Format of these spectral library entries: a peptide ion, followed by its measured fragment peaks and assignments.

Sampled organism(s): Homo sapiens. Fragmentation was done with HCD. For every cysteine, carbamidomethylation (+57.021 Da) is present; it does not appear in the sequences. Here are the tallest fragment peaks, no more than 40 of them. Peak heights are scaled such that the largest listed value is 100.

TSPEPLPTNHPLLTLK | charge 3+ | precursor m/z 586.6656
<peaks>
(102.055 6) imm. E
(110.072 17) imm. H
(116.071 12)
(129.102 15) y1-H2O
(130.086 11) y1-NH3
(143.082 6)
(147.113 17) y1
(161.092 33) a2
(183.149 43) PL-CO internal
(189.087 15) b2
(199.108 67) PT internal
(211.144 25) PL internal
(227.103 66) PE internal
(244.165 7)
(260.197 6) y2
(324.154 6) PEP internal
(341.219 17)
(361.244 6) y3
(412.255 6)
(422.214 5)
(437.239 7) PEPL internal
(450.206 3) PTNH internal
(523.972 7) y14+++
(524.307 13) y14+++ 13C
(558.330 7) y10-H2O++
(558.829 7) y10-NH3++
(567.337 100) y10++
(623.882 10) y11++
(660.344 7) PLPTNH internal
(663.891 6) y12-NH3++
(672.406 33) y12++
(672.907 37) y12++ 13C
(684.465 32) y6
(727.919 12) y13-H2O++
(817.406 7)
(821.524 6) y7
(935.563 8) y8
(987.614 7)
(1036.612 6) y9
(1133.671 40) y10
</peaks>
Confidence: firm, 99%

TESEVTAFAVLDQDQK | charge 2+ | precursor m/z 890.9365
<peaks>
(102.055 14) imm. E
(129.102 15) y1-H2O
(136.076 30)
(147.112 14) y1
(181.097 14)
(185.165 20)
(203.103 43) a2
(217.082 52) ES internal
(219.113 15) AF internal
(231.097 100) b2
(257.160 12) y2-H2O
(258.144 11) y2-NH3
(275.170 22) y2
(292.128 27)
(300.119 30) b3-H2O
(316.150 14) SEV internal
(318.129 26) b3
(399.188 22)
(417.198 11) SEVT internal
(429.161 58) b4-H2O
(447.172 46) b4
(501.232 25) y4-NH3
(518.251 44) y4
(528.228 13) b5-H2O
(583.236 13)
(633.281 61) y5
(700.307 14) b7-H2O
(746.369 77) y6
(763.374 22)
(845.432 74) y7
(882.406 13) precursor-NH3++
(916.475 83) y8
(1063.540 89) y9
(1107.550 27)
(1134.584 53) y10
(1194.573 12)
(1235.626 94) y11
(1334.666 26)
(1335.688 32)
(1551.746 12)
</peaks>
Confidence: firm, 99%

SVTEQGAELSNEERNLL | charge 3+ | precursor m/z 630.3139
<peaks>
(100.076 32)
(101.071 14) imm. Q
(102.055 15) imm. E
(120.081 23)
(129.066 6) GA internal
(129.102 6)
(132.102 20) y1
(159.113 100) a2
(183.149 5)
(185.165 5)
(187.108 34) b2
(201.123 5) VT internal
(203.102 13) TE-CO internal
(231.097 20) TE internal
(240.098 7) EQ-H2O internal
(258.108 17) EQ internal
(288.155 12) b3
(359.156 11) TEQ internal
(369.141 5)
(371.194 5) GAEL internal
(399.189 5) b4-H2O
(416.176 6) TEQG internal
(487.212 5)
(515.331 12) y4
(616.259 5)
(644.372 32) y5
(655.308 15) b7-H2O
(730.314 5)
(731.421 26)
(773.422 20) y6
(802.355 11) b8
(818.462 12)
(843.398 9) y15-NH3++
(870.415 6)
(887.466 23) y7
(888.453 13)
(890.505 10)
(957.460 13) y8-NH3
(974.490 36) y8
(1087.556 11)
</peaks>
Confidence: firm, 99%